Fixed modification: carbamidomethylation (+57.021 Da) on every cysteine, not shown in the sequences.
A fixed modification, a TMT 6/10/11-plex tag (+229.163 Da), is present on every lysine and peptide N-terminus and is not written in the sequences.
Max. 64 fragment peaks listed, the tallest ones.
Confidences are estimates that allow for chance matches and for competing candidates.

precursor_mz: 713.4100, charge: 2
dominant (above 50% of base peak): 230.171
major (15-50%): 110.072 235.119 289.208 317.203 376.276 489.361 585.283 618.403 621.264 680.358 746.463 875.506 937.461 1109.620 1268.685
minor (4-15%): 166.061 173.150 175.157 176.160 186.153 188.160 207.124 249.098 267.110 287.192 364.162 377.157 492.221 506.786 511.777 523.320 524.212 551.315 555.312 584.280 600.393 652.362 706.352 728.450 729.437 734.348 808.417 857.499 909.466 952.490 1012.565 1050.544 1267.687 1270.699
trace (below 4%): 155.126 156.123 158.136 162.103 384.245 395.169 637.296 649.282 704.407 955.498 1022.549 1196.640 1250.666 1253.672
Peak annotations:
376.28  y1 +K
489.36  y2 +I
618.40  y3 +E
746.46  y4 +Q
875.51  y5 +E
1012.57  y6 +H
506.79  y6 2+
1109.62  y7 +P
555.31  y7 2+
317.20  b1 +S
551.32  b3 +PH
680.36  b4 +E
808.42  b5 +Q
937.46  b6 +E
1050.54  b7 +I
600.39  y3-H2O
728.45  y4-H2O
729.44  y4-NH3
857.50  y5-H2O
289.21  a1
523.32  a3
652.36  a4
909.47  a6
1022.55  a7
704.41  p-H2O 2+
207.12  internal-PH-CO
235.12  internal-PH
249.10  internal-HE-H2O
267.11  internal-HE
364.16  internal-PHE
377.16  internal-HEQ-H2O
395.17  internal-HEQ
492.22  internal-PHEQ
524.21  internal-HEQE
621.26  internal-PHEQE
734.35  internal-PHEQEI
110.07  Imm-H
230.17  whole tag
Call: SPHEQEIK
Match confidence: almost certain, 99%
Other candidates: nothing close
Modified residues: only the fixed ones
Monoisotopic mass: 1424.8029 Da
Precursor mass error: +1.8 ppm
Share of listed intensity explained: 79%
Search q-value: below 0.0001
Taxon: Mus musculus
Observed mass: 1424.805 Da
Order not shown by the fragments: none

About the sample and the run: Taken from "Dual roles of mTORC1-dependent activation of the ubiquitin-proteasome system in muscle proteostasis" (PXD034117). The origin of the sample is Mus musculus. The sample was digested using trypsin. Which instrument? Q Exactive HF.